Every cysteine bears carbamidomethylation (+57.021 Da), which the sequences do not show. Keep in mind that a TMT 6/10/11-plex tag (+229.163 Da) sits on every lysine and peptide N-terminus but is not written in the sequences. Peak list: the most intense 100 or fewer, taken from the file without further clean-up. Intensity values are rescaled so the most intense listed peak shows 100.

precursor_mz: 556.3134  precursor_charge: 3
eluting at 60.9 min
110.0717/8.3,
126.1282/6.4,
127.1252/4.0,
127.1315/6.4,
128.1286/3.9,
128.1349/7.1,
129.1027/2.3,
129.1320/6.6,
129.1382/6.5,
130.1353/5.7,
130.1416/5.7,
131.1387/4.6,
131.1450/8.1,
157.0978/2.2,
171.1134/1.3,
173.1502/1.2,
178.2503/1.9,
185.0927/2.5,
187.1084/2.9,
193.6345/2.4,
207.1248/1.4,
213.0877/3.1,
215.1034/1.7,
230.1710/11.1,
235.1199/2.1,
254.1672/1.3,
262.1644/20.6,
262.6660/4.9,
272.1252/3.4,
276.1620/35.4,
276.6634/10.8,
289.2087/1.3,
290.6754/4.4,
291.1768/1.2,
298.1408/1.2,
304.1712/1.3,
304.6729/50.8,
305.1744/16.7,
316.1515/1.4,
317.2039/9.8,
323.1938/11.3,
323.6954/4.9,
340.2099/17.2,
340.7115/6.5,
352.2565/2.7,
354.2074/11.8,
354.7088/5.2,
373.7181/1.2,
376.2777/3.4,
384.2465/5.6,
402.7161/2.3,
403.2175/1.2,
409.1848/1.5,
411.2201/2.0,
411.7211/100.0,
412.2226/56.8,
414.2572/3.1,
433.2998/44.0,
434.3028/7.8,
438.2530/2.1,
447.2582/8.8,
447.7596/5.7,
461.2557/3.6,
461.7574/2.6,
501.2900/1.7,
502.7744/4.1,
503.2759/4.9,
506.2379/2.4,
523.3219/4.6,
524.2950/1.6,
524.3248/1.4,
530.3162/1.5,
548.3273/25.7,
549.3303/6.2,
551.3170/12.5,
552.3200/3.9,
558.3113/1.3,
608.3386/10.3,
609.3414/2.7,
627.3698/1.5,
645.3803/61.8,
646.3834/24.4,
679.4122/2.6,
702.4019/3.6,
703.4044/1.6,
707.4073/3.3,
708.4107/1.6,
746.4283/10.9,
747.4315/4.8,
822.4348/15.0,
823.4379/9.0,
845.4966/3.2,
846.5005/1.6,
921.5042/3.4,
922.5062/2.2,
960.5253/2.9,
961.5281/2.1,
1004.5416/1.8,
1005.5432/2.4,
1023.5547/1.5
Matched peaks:
411.7211  b6(2+)
645.3803  y4
412.2226  b6(2+)+i
304.6729  b4(2+)
433.2998  y2
276.1620  b3(2+)
548.3273  y3
646.3834  y4+i
305.1744  b4(2+)+i
822.4348  b6
551.3170  b3
354.2074  b5(2+)
323.1938  y4(2+)
230.1710  cleaved tag
746.4283  y5
276.6634  b3(2+)+i
608.3386  b4
317.2039  b1
823.4379  b6+i
110.0717  immonium H
131.1450  reporter ion
434.3028  y2+i
128.1349  reporter ion
129.1320  reporter ion
129.1382  reporter ion
126.1282  reporter ion
127.1315  reporter ion
549.3303  y3+i
130.1416  reporter ion
130.1353  reporter ion
354.7088  b5(2+)+i
503.2759  b8-H2O(2+)+i
323.6954  y4(2+)+i
747.4315  y5+i
131.1387  reporter ion
523.3219  a3
502.7744  b8-H2O(2+)
127.1252  reporter ion
128.1286  reporter ion
552.3200  b3+i
461.2557  b7(2+)
272.1252  int GVD
376.2777  y1
921.5042  b7
707.4073  b5
845.4966  y6
414.2572  b2
213.0877  int PD
187.1084  int VD-CO
960.5253  y7
609.3414  b4+i
679.4122  a5
461.7574  b7(2+)+i
185.0927  int PD-CO
506.2379  int PHGVD
129.1027  int GV-CO
402.7161  b6-H2O(2+)
922.5062  b7+i
157.0978  int GV
235.1199  int PH
961.5281  y7+i
1004.5416  b8-H2O
215.1034  int VD
708.4107  b5+i
846.5005  y6+i
530.3162  y3-H2O
627.3698  y4-H2O
409.1848  int HGVD
207.1248  int PH-CO
316.1515  int DVT
524.3248  a3+i
289.2087  a1
298.1408  int DVT-H2O
373.7181  y5(2+)
403.2175  b6-H2O(2+)+i
Candidate peptides:
- SPHGVDVTPDGK - confident
Mods: only the fixed ones | Formula: C67[13C]8H121N17[15N]2O23 | Theoretical neutral mass: 1665.9092 Da | Mass error: +5.5 ppm | Explained intensity: 87% | Backbone bonds with an ion: 11 of 11 | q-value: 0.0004 | Taxon: Desulfitobacterium hafniense | Stretches of unproven order: none

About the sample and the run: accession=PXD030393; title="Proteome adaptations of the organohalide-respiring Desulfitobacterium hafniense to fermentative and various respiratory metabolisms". The material is from Desulfitobacterium hafniense DCB-2. Sample conditions: strain: DCB-2; material: cells; extract: OFF-Gel peptide fraction; fraction: 04. Digestion of the proteins employed trypsin. The fragmentation method was HCD, and the measurements were made on Orbitrap Fusion Lumos.